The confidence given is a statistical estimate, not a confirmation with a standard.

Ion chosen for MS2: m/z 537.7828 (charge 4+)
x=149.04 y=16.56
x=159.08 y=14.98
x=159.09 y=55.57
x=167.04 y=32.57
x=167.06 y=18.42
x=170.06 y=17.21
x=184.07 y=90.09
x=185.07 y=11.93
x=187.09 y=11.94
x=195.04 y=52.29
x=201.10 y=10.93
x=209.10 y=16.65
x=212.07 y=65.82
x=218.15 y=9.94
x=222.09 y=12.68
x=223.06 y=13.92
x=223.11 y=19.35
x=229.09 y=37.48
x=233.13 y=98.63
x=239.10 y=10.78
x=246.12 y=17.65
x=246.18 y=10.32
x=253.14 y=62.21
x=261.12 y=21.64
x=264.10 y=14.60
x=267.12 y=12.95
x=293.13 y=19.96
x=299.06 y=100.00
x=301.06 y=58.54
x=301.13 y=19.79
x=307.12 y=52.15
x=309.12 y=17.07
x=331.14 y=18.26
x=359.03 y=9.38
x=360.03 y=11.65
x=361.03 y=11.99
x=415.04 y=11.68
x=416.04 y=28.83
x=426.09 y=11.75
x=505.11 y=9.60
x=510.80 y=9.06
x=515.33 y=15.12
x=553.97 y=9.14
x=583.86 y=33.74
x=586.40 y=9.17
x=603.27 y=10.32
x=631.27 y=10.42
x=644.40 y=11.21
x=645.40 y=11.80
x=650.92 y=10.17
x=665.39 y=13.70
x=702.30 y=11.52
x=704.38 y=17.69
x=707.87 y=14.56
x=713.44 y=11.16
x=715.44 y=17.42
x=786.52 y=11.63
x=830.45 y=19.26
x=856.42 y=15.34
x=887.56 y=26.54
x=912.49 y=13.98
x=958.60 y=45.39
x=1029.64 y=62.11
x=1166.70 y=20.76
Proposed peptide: NNPYSGWYHAATTVRLAVK 99%
Mods: none
Chemical formula: C98H146N28O27
Theoretical neutral mass: 2147.0912 Da
Mass error: +5.1 ppm
Bonds covered: 10 of 18
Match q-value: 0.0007
Protein match: Uncharacterized protein (NITMOv2_4476, A0A0K2GIT2)
Species: Nitrospira moscoviensis
Fragment assignments: 159.09 [imm. W]; 201.10 [a2]; 212.07 [b2-NH3]; 229.09 [b2]; 246.18 [y2]; 309.12 [b3-NH3]; 331.14 [internal SGW]; 515.33 [y10 2+]; 553.97 [y15 3+]; 583.86 [y11 2+]; 586.40 [y5]; 631.27 [b11 2+]; 665.39 [y12 2+]; 786.52 [y7]; 830.45 [y15 2+]; 887.56 [y8]; 958.60 [y9]; 1029.64 [y10]; 1166.70 [y11]

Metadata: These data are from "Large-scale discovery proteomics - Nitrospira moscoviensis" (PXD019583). The sample is from Nitrospira moscoviensis. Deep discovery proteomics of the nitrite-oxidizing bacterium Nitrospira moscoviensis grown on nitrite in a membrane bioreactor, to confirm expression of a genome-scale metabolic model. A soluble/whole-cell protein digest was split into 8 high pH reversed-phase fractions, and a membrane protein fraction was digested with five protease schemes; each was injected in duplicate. Sample details: strain: M-1; genome: NZ_CP011801.1; material: cells; medium: NOB mineral salts medium with nitrite; setting: membrane bioreactor, steady state; extract: membrane protein fraction (DDM solubilised). Peptides were generated by digestion with trypsin. Mass spectrometer: Q Exactive.